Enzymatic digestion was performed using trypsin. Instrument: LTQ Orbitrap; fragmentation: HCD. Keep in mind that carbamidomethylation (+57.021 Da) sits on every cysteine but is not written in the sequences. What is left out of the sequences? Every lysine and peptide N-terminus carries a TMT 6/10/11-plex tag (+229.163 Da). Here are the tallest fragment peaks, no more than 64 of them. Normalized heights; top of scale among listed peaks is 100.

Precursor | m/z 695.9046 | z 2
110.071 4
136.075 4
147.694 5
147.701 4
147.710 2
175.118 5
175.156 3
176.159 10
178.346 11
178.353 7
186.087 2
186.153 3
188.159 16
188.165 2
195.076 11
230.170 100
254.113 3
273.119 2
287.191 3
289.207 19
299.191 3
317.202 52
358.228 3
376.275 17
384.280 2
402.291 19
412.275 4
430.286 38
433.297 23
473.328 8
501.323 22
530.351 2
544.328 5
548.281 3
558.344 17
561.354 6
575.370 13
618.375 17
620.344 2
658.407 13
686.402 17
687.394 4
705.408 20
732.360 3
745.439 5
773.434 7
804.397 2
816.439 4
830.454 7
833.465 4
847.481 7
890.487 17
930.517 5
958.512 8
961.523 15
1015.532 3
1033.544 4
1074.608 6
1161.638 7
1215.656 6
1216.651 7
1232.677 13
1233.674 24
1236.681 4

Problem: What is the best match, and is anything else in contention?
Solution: SLAGQSGQGK (confidence 99%)

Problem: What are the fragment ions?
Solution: y1 at 376.275, y2 at 433.297, y3 at 561.354, y4 at 618.375, y5 at 705.408, y6 at 833.465, y7 at 890.487, y8 at 961.523, y9 at 1074.608, b1 at 317.202, b2 at 430.286, b3 at 501.323, b4 at 558.344, b5 at 686.402, b6 at 773.434, b7 at 830.454, b8 at 958.512, b9 at 1015.532, y3-NH3 at 544.328, y6-NH3 at 816.439, b2-H2O at 412.275, a1 at 289.207, a2 at 402.291, a3 at 473.328, a4 at 530.351, a5 at 658.407, a6 at 745.439, a8 at 930.517, precursor-NH3 2+ at 687.394, GQ internal at 186.087, GQS internal at 273.119, cleaved tag at 230.170